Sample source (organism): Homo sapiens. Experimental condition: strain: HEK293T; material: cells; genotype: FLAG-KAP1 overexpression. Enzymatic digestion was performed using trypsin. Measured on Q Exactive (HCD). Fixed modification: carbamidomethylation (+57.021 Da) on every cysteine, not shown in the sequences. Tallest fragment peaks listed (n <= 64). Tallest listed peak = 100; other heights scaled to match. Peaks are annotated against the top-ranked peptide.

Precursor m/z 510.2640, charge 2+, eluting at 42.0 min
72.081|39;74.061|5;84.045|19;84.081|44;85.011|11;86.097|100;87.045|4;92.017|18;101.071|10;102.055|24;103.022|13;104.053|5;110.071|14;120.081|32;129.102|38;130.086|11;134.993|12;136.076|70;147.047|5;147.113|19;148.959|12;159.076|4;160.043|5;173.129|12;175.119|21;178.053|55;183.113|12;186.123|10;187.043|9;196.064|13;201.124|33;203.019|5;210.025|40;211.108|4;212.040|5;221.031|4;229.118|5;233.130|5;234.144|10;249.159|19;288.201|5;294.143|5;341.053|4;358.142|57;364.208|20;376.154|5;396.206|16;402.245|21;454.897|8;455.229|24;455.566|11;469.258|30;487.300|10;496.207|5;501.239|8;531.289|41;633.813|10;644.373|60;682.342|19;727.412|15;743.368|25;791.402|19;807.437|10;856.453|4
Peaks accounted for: immonium V 72.081, immonium E-H2O 84.045, immonium L/I 86.097, a1 102.055, immonium M 104.053, y1 175.119, a2 201.124, b2-H2O 211.108, b2 229.118, y2 288.201, b3-H2O 358.142, y6-CH4SO^2 364.208, b3 376.154, y6^2 396.206, y3 402.245, y4 531.289, y5 644.373, y6-CH4SO 727.412, y6 791.402
Putative IDs:
* EVM(+15.99)LENLR (secure)
PTMs: oxidation on M3
Chemical formula: C42H74N12O15S
Theoretical neutral mass: 1018.5117 Da
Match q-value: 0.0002
Protein match: Zinc finger protein 589 (ZNF589, Q86UQ0)
Location: 62-69
Taxon: Homo sapiens
Observed mass: 1018.513 Da